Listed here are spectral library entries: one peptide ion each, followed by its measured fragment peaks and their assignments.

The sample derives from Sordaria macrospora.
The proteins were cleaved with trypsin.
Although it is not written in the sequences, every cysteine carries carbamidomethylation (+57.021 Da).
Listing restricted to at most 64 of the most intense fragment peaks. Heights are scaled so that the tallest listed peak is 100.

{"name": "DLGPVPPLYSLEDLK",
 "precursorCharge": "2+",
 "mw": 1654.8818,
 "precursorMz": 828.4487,
 "peakList": [[1174.636, 100.0, "y10"], [587.822, 41.7, "y10++"], [915.446, 22.9], [1077.583, 16.3, "y9"], [169.133, 13.5, "int. PV-CO"], [226.155, 11.1], [155.082, 9.4, "int. GP"], [454.267, 9.0, "a5"], [260.197, 8.3, "y2"], [482.262, 7.3, "b5"], [201.123, 6.4, "a2"], [383.192, 6.2, "b4"], [312.155, 6.0], [1028.531, 6.0], [1156.621, 5.8, "y10-H2O"], [800.419, 5.5], [867.448, 5.3, "y7"], [254.150, 5.0, "int. GPV"], [704.381, 4.3, "y6"], [229.119, 3.8, "b2"], [286.140, 3.5, "b3"], [539.293, 3.5, "y9++"], [296.162, 3.4], [197.129, 3.3, "int. PV"], [980.530, 3.0, "y8"], [369.176, 2.9], [436.255, 2.9], [1370.753, 2.7, "y12"], [1046.543, 2.6], [1273.707, 2.6, "y11"], [340.188, 2.5], [147.113, 2.5, "y1"], [127.087, 2.4, "int. GP-CO"], [471.260, 2.3, "int. PPLY"], [283.166, 2.2], [1427.778, 2.1, "y13"], [172.108, 2.0], [395.230, 2.0], [464.252, 1.7, "b5-H2O"], [115.084, 1.6], [818.395, 1.6], [308.197, 1.5, "int. PPL"], [129.102, 1.4, "y1-H2O"], [671.380, 1.4, "int. PPLYSL"], [897.433, 1.4], [504.267, 1.3, "y4"], [255.170, 1.3], [437.240, 1.2], [617.354, 1.2, "y5"], [236.140, 1.2], [375.224, 1.0, "y3"]]}
Probability: 0.99

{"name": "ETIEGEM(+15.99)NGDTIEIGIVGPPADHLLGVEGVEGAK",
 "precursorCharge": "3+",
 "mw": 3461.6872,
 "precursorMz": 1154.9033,
 "peakList": [[1645.848, 100.0, "y17"], [1588.836, 66.8, "y16"], [958.521, 32.6, "y10"], [2028.107, 21.0, "y21"], [1208.668, 12.9, "y12"], [958.021, 12.0, "y20++"], [872.962, 11.4, "y18++"], [845.435, 10.3, "y9"], [1079.581, 10.1], [1744.915, 9.6, "y18"], [1329.707, 9.3], [326.170, 9.3, "b3-H2O"], [1745.939, 8.6], [1186.651, 7.7], [1496.224, 7.1], [1079.091, 6.9, "y22++"], [1491.760, 6.3, "y15"], [1913.984, 6.1], [1272.654, 5.9, "y26++ iso1"], [830.397, 5.8], [1403.199, 5.6, "y28++ iso1"], [404.214, 5.5, "y4"], [689.344, 5.4, "y7"], [275.171, 5.4, "y3"], [743.361, 5.3], [1071.602, 5.2, "y11"], [1070.577, 5.1, "y22-NH3++"], [560.302, 5.0, "y6"], [1136.124, 4.8], [1186.135, 4.7, "y24++"], [1460.651, 4.3], [308.161, 3.9], [746.389, 3.5, "y15++"], [1329.182, 3.5, "y27++"], [445.137, 3.4], [1272.161, 3.3, "y26++"], [1394.702, 3.1, "y14"], [243.127, 2.9], [1647.875, 2.6], [641.277, 2.4, "b6-H2O"], [1464.230, 2.4], [801.422, 2.3], [1092.395, 2.3, "b10"], [1560.817, 2.3], [344.182, 2.2, "b3"], [744.379, 2.1], [1495.747, 2.1, "y30++"], [1323.684, 2.1, "y13"], [688.337, 2.0], [1371.224, 1.9], [300.154, 1.9, "int. IEG"], [1496.663, 1.8], [1402.700, 1.8, "y28++"], [1371.628, 1.8], [1587.711, 1.7, "b15-H2O"], [846.455, 1.7], [455.215, 1.6, "b4-H2O"], [957.518, 1.6], [1271.489, 1.6], [1072.583, 1.5], [575.257, 1.5], [280.165, 1.5], [334.107, 1.4, "int. GEM(+15.99)"], [1175.457, 1.4, "b11-H2O"]]}
Probability: 0.99

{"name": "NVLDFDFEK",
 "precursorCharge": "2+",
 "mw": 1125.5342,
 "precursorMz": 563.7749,
 "peakList": [[186.123, 100.0, "a2"], [913.430, 47.8, "y7"], [214.119, 24.7, "b2"], [685.318, 18.8, "y5"], [800.344, 18.6, "y6"], [169.097, 15.7], [423.223, 14.6, "y3"], [141.102, 10.3], [88.040, 9.9, "imm D"], [86.097, 9.1, "imm L/I"], [120.081, 8.5, "imm F"], [378.128, 8.1, "int. DFD"], [538.250, 8.0, "y4"], [276.155, 6.6, "y2"], [263.102, 6.4, "int. DF"], [147.113, 6.2, "y1"], [491.214, 6.2, "int. LDFD"], [127.087, 5.1], [258.144, 4.7, "y2-H2O"], [129.102, 4.2, "y1-H2O"], [327.200, 3.7, "b3"], [235.108, 3.4, "int. DF-CO"], [1022.471, 3.2], [229.117, 2.9, "int. LD"], [277.119, 2.9, "int. FE"], [87.056, 2.6, "a1"], [196.660, 2.6], [654.238, 2.5], [130.086, 2.4, "y1-NH3"], [895.416, 2.4, "y7-H2O"], [410.172, 2.2, "int. FDF"], [638.280, 2.2], [185.164, 2.1], [610.287, 2.1], [525.200, 1.8, "int. DFDF"], [84.081, 1.5, "imm K-NH3"], [392.148, 1.4, "int. DFE"], [620.254, 1.3], [539.211, 1.3, "int. FDFE"], [767.324, 1.3], [376.188, 1.2, "int. LDF"], [511.745, 1.1], [473.200, 1.1]]}
Probability: 0.99

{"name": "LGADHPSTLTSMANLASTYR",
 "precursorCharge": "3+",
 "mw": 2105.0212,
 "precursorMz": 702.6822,
 "peakList": [[597.299, 100.0, "y5"], [824.427, 64.5, "y7"], [1062.524, 49.5, "b11-H2O"], [526.262, 48.8, "y4"], [895.463, 41.1, "y8"], [1080.533, 32.0, "b11"], [710.384, 30.3, "y6"], [878.438, 20.7, "y8-NH3"], [1044.513, 20.4], [874.386, 16.9], [892.448, 16.2, "b9"], [975.487, 15.7, "b10-H2O"], [779.368, 14.3, "b8"], [285.134, 14.2], [1113.535, 13.5, "y10"], [384.202, 13.4], [494.234, 12.7, "b5"], [761.354, 11.1, "b8-H2O"], [864.436, 11.1], [1282.602, 9.8, "b13"], [175.119, 9.7, "y1"], [1027.500, 9.3, "y9 iso1"], [810.382, 9.1], [1026.495, 8.9, "y9"], [1509.726, 8.9, "b15"], [949.443, 7.8], [993.497, 7.7, "b10"], [873.381, 7.3], [466.240, 7.2, "a5"], [807.403, 7.0, "y7-NH3"], [797.427, 6.4], [1096.497, 6.1, "y10-NH3"], [1103.622, 6.0], [1212.573, 5.9], [439.233, 5.8, "y3"], [957.439, 5.6], [1009.463, 5.1], [906.424, 5.1], [1017.482, 4.9], [338.183, 4.9, "y2"], [147.111, 4.6], [1211.558, 4.5, "b12"], [699.328, 4.5], [862.407, 4.4], [808.390, 4.3], [1194.545, 4.2], [321.155, 4.1, "y2-NH3"], [371.167, 4.1], [219.079, 4.1, "int. SM"], [367.196, 4.0], [1397.627, 4.0], [863.395, 3.7], [199.180, 3.6], [191.084, 3.6, "int. SM-CO"], [299.171, 3.5, "int. ANL"], [187.144, 3.4, "int. TL-CO"], [200.139, 3.4], [440.224, 3.4], [835.399, 3.3], [171.076, 3.2], [532.268, 3.2], [523.262, 3.1], [796.414, 3.1], [215.139, 3.1, "int. TL"]]}
Probability: 0.99

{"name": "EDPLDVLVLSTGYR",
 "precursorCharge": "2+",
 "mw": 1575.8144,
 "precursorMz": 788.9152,
 "peakList": [[908.516, 100.0, "y8"], [795.435, 68.5, "y7"], [326.170, 67.9, "int. DPL"], [1122.613, 62.5, "y10"], [696.367, 53.1, "y6"], [1007.585, 40.7, "y9"], [583.284, 38.2, "y5"], [552.227, 20.0, "b5-H2O"], [425.239, 19.7, "int. PLDV"], [183.149, 18.8, "int. PL-CO"], [669.304, 14.0, "b6"], [538.324, 12.6, "int. PLDVL"], [1235.696, 11.9, "y11"], [324.118, 11.1, "b3-H2O"], [211.144, 10.8, "int. PL"], [496.255, 10.5, "y4"], [1293.630, 10.2], [1146.568, 10.2], [397.245, 9.6], [1332.755, 9.1, "y12"], [782.388, 8.9, "b7"], [245.075, 8.1, "b2"], [637.389, 7.7, "int. PLDVLV"], [136.075, 7.6, "imm Y"], [470.167, 6.8], [120.081, 6.8], [395.203, 6.6, "y3"], [175.118, 6.0, "y1"], [171.112, 5.8], [651.297, 5.8, "b6-H2O"], [545.343, 5.5], [1031.527, 5.2], [437.203, 5.0, "b4-H2O"], [159.092, 5.0], [441.197, 4.9, "int. DPLD"], [881.453, 4.8, "b8"], [916.500, 4.7], [342.128, 4.4, "b3"], [381.177, 4.0], [666.881, 4.0, "y12++"], [227.066, 3.9, "b2-H2O"], [1139.594, 3.8], [199.071, 3.7], [1178.551, 3.7], [129.102, 3.6], [510.327, 3.4], [268.093, 2.9], [301.838, 2.9], [240.099, 2.8], [284.198, 2.8], [1152.645, 2.6], [927.500, 2.6], [570.238, 2.5, "b5"], [328.187, 2.2, "int. LDV"], [147.112, 2.1], [849.419, 2.1], [1104.583, 2.1], [428.288, 2.0], [473.240, 2.0], [764.396, 2.0], [522.256, 1.9], [213.160, 1.9, "int. VL"], [566.262, 1.9, "y5-NH3"], [312.227, 1.8, "int. VLV"]]}
Probability: 0.99

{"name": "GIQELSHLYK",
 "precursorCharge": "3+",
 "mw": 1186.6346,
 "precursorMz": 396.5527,
 "peakList": [[143.118, 100.0, "a2"], [86.097, 59.8, "imm L/I"], [120.081, 26.1], [147.113, 20.4, "y1"], [129.102, 16.7, "y1-H2O"], [84.081, 15.9, "imm K-NH3"], [500.768, 15.8, "y8-NH3++"], [191.118, 15.6], [501.260, 13.8], [130.086, 13.2, "y1-NH3"], [575.295, 13.1], [310.175, 12.9, "y2"], [953.521, 11.7], [136.076, 11.6, "imm Y"], [287.662, 10.8], [171.112, 10.6, "b2"], [110.072, 10.4, "imm H"], [574.319, 10.3], [84.045, 9.6, "imm E-H2O"], [647.353, 9.0, "y5"], [577.272, 8.8], [338.183, 8.7, "int. LSH"], [578.264, 8.7], [101.071, 8.6, "imm Q"], [691.346, 8.2], [476.261, 8.0], [175.119, 7.2], [317.175, 7.0], [423.257, 6.6, "y3"], [579.256, 5.5], [436.736, 5.3, "y7-NH3++"], [760.437, 5.0, "y6"], [287.160, 4.9], [173.129, 4.9, "int. LS-CO"], [183.149, 4.9], [251.150, 4.5, "int. HL"], [573.311, 4.3], [982.512, 4.2], [215.139, 4.0], [240.097, 3.9, "int. QE-H2O"], [382.194, 3.8], [225.098, 3.5, "int. SH"], [560.247, 3.5], [560.330, 3.5, "y4"], [241.082, 3.4], [144.066, 3.4], [389.212, 3.4], [219.113, 3.3], [189.087, 3.3], [195.076, 3.2], [592.365, 3.1], [500.266, 3.1, "y8-H2O++"], [346.183, 2.8], [258.108, 2.8, "int. QE"], [129.066, 2.8], [629.369, 2.8], [201.123, 2.7, "int. LS"], [221.128, 2.7], [230.113, 2.6, "int. QE-CO"], [679.375, 2.6], [594.330, 2.5], [381.221, 2.5], [451.265, 2.5, "int. LSHL"], [667.358, 2.5]]}
Probability: 0.99